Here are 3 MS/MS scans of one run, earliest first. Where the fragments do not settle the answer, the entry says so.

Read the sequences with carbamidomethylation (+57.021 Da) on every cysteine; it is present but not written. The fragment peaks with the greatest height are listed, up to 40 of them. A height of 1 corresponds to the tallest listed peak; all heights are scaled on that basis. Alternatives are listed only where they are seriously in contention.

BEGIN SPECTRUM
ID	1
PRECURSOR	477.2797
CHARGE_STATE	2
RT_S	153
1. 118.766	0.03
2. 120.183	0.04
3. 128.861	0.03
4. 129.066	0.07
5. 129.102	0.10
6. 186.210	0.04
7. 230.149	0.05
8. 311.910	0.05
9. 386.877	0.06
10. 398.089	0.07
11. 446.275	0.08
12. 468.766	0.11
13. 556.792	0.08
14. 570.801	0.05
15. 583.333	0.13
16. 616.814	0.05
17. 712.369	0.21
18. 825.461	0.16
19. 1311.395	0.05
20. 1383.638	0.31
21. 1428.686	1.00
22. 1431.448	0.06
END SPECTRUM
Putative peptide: KLEHGLTR, 95%
Modifications: none; Backbone bonds with an ion: 4 of 7
Peak labels: 446.275: y4, 583.333: y5, 712.369: y6, 825.461: y7, 468.766: precursor-NH3(2+)

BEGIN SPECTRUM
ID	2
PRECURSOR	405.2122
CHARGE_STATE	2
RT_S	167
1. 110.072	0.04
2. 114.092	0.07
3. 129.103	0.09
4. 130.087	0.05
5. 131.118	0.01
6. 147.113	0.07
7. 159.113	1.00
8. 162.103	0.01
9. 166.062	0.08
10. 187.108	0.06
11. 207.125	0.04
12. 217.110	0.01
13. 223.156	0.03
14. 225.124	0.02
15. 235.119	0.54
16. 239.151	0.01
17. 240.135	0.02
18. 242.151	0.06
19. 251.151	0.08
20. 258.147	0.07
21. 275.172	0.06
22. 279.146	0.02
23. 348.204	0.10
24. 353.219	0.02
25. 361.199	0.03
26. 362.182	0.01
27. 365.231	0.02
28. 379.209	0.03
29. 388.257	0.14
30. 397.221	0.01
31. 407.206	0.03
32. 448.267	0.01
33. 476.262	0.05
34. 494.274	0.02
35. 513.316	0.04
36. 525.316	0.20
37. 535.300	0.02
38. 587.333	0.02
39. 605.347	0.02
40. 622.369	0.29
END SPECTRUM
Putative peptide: unidentified

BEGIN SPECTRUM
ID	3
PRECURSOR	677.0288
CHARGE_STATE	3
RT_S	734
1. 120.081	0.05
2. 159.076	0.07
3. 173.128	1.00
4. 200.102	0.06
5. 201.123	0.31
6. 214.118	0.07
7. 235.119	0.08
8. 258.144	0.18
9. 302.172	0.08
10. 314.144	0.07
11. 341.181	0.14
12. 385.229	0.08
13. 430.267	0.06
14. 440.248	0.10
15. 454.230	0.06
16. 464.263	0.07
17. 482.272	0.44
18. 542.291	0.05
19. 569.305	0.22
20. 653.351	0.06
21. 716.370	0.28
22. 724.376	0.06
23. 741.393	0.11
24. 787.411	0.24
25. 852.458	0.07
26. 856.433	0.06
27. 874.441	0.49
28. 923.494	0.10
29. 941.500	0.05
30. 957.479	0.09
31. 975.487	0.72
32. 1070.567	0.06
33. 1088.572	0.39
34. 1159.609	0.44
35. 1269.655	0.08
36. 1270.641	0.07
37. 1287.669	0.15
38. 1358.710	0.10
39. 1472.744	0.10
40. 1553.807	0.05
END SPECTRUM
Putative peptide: no peptide assigned

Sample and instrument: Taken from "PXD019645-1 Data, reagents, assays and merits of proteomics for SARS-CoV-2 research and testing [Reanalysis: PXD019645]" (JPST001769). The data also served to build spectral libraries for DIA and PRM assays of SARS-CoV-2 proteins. The digesting enzyme was trypsin. The instrument in this experiment was Orbitrap Fusion Lumos.